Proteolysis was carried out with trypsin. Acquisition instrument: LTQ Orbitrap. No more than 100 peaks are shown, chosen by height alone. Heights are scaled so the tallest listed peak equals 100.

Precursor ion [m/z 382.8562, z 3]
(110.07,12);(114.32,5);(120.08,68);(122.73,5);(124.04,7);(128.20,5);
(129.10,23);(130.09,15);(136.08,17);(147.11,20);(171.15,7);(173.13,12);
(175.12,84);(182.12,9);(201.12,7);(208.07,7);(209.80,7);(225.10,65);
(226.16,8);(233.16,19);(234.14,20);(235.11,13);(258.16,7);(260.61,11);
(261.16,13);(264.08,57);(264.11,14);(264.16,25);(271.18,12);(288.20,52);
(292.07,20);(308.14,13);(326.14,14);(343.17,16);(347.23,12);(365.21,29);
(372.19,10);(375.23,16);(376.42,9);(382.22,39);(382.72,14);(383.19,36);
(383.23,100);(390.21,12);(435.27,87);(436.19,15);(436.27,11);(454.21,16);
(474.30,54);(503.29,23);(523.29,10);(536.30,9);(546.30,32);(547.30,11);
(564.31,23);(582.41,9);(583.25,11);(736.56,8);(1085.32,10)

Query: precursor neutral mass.
The calculation (m/z − 1.00728) × 3 returns 1145.547 Da.

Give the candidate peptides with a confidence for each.
SHTQEEFIR (0.99)

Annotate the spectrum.
175.12 [y1] | 288.20 [y2] | 435.27 [y3] | 564.31 [y4] | 225.10 [b2] | 326.14 [b3] | 454.21 [b4] | 583.25 [b5] | 271.18 [y2-NH3] | 546.30 [y4-H2O] | 308.14 [b3-H2O] | 436.19 [b4-H2O] | 233.16 [internal FI-CO] | 261.16 [internal FI] | 110.07 [imm. H] | 120.08 [imm. F] | 436.27 [y3 iso1] | 547.30 [y4-H2O iso1]

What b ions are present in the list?
b2, b3, b4 and b5.

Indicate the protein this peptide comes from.
Auxin transport protein BIG (BIG, Q9SRU2), residues 4166 to 4174 (other genes whose proteins hold it: 4).

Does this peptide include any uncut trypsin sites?
Count: 0.